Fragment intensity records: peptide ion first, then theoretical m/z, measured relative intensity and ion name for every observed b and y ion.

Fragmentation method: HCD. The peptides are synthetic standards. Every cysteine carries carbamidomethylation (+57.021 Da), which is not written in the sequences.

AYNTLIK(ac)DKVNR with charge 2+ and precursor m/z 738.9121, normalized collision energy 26
914.542 | 100 (y7)
801.458 | 85 (y6)
621.862 | 84 (y10++)
1027.626 | 44 (y8)
631.352 | 34 (y5)
516.325 | 31 (y4)
564.840 | 25 (y9++)
1128.674 | 25 (y9)
450.198 | 24 (b4)
703.394 | 23 (y11++)
1242.716 | 23 (y10)
563.282 | 19 (b5)
235.108 | 15 (b2)
388.230 | 14 (y3)
289.162 | 13 (y2)
175.119 | 11 (y1)
349.151 | 11 (b3)
676.366 | 11 (b6)
514.317 | 10 (y8++)
1188.662 | 8 (b10)
457.775 | 6 (y7++)
961.499 | 6 (b8)
1302.705 | 6 (b11)
846.472 | 4 (b7)
1089.594 | 4 (b9)
401.233 | 1 (y6++)

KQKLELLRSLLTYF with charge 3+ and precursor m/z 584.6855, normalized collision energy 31
712.453 | 100 (b12++)
166.086 | 88 (y1)
661.930 | 42 (b11++)
793.985 | 42 (b13++)
329.150 | 36 (y2)
605.388 | 13 (b10++)
257.161 | 4 (b2)
385.256 | 2 (b3)
627.382 | 2 (b5)
430.197 | 1 (y3)
498.340 | 1 (b4)
548.846 | 1 (b9++)

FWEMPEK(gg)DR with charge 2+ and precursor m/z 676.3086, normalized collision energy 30
758.379 | 100 (y5)
1018.462 | 75 (y7)
334.155 | 51 (b2)
889.420 | 47 (y6)
463.198 | 36 (b3)
379.693 | 9 (y5++)
175.119 | 7 (y1)
594.238 | 6 (b4)
532.284 | 4 (y3)
445.213 | 3 (y6++)
602.774 | 3 (y8++)
661.326 | 3 (y4)
1204.542 | 3 (y8)
290.146 | 1 (y2)

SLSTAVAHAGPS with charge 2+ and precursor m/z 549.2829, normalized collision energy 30
897.442 | 100 (y10)
201.123 | 78 (b2)
638.326 | 60 (y7)
709.363 | 51 (y8)
539.257 | 38 (y6)
810.410 | 29 (y9)
203.103 | 25 (y2)
468.220 | 22 (y5)
288.155 | 16 (b3)
895.463 | 8 (b10)
260.124 | 7 (y3)
331.161 | 6 (y4)
460.240 | 5 (b5)
106.050 | 4 (y1)
405.709 | 3 (y9++)
449.225 | 2 (y10++)

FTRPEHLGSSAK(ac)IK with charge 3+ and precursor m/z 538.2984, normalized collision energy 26
732.425 | 100 (y7)
384.693 | 88 (b6++)
768.379 | 56 (b6)
441.235 | 45 (b7++)
677.349 | 28 (b12++)
469.746 | 23 (b8++)
845.509 | 23 (y8)
733.410 | 20 (y13++)
675.404 | 17 (y6)
733.891 | 13 (b13++)
631.320 | 12 (b5)
513.262 | 11 (b9++)
423.258 | 10 (y8++)
147.113 | 9 (y1)
588.372 | 8 (y5)
491.788 | 5 (y9++)
682.886 | 5 (y12++)
260.197 | 4 (y2)
501.340 | 4 (y4)
430.302 | 3 (y3)
405.224 | 2 (b3)
556.778 | 2 (b10++)
604.835 | 2 (y11++)
592.296 | 1 (b11++)